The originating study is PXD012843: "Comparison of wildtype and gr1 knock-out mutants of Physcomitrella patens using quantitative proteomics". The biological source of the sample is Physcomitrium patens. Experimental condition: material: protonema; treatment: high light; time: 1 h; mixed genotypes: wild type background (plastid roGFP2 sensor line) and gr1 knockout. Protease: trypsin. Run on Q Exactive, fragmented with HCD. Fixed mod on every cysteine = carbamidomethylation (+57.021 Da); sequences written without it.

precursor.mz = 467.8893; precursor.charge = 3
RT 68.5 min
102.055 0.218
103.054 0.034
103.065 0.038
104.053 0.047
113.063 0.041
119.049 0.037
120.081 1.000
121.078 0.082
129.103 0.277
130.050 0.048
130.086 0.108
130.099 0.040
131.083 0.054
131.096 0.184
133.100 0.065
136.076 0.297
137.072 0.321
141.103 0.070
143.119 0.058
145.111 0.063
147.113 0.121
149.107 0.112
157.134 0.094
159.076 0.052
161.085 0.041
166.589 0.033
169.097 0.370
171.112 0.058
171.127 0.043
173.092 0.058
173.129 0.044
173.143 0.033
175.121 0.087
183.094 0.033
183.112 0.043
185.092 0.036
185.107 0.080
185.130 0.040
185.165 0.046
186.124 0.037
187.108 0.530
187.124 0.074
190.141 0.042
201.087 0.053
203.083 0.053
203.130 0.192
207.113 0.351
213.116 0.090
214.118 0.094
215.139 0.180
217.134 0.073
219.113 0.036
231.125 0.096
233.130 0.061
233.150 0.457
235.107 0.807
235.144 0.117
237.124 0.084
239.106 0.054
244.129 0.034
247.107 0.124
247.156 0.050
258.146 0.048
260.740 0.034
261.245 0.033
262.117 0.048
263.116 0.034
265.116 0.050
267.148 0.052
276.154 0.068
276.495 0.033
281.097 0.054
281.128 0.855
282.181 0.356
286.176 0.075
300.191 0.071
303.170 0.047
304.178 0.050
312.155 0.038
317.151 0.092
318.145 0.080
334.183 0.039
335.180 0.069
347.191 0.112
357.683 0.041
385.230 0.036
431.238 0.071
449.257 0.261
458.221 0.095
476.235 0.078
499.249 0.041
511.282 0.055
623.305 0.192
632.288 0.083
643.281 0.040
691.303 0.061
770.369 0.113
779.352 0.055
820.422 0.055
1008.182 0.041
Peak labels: 147.11 y1+ +K | 276.15 y2+ +E | 347.19 y3+ +A | 476.24 y4+ +E | 623.31 y5+ +F | 312.16 y5++ | 770.37 y6+ +F | 632.29 b6+ | 779.35 b7+ +F | 129.10 y1-H2O+ | 130.09 y1-NH3+ | 258.15 y2-H2O+ | 458.22 y4-H2O+ | 102.06 imm. E | 120.08 imm. F
Match: TKGESEFFEAEK - confident, 99%
Modifications: none; Chemical formula: C62H92N14O23; Monoisotopic mass: 1400.6460 Da; Precursor error: +0.1 ppm; Matched intensity: 22%; Backbone bonds with an ion: 6 of 11; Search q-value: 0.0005; Protein match: 60S ribosomal protein L6 (LOC112289157, A9S9Y8); Position in protein: 164-175; Species: Physcomitrium patens; Neutral mass: 1400.646 Da; Residues whose order the peaks leave open: T1-E6